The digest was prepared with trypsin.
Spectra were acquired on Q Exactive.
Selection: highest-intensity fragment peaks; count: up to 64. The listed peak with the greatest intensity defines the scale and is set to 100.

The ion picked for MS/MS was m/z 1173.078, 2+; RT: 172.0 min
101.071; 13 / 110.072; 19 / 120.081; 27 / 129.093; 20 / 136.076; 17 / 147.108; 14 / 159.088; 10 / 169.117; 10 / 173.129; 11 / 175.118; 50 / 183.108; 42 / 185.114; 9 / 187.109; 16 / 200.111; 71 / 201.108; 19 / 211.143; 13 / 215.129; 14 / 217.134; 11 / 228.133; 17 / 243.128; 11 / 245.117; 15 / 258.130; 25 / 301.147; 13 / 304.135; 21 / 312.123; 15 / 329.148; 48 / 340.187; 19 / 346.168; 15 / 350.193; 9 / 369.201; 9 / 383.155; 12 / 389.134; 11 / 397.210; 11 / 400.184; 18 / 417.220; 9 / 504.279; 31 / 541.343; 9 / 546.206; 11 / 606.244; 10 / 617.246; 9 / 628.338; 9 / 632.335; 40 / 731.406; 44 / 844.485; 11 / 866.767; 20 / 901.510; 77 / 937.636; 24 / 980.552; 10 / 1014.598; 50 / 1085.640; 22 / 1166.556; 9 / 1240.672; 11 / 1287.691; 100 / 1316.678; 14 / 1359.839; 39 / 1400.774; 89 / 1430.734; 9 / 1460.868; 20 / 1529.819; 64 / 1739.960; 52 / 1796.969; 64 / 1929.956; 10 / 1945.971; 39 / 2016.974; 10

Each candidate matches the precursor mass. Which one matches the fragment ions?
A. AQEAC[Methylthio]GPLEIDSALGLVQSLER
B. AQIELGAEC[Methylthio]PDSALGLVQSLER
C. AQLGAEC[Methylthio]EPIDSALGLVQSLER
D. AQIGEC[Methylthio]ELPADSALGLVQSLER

A, that is, AQEAC[Methylthio]GPLEIDSALGLVQSLER.

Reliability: almost certain, 99%
Assignments:
* 101.071 = immonium Q
* 175.118 = y1
* 211.143 = internal PL
* 228.133 = internal VQ
* 301.147 = a3
* 312.123 = b3-NH3
* 329.148 = b3
* 340.187 = internal PLE
* 383.155 = b4-NH3
* 397.210 = internal GPLE
* 400.184 = b4
* 504.279 = y4
* 632.335 = y5
* 731.406 = y6
* 844.485 = y7
* 901.510 = y8
* 1014.598 = y9
* 1085.640 = y10
* 1287.691 = y12
* 1400.774 = y13
* 1529.819 = y14
* 1739.960 = y16
* 1796.969 = y17
* 1945.971 = y18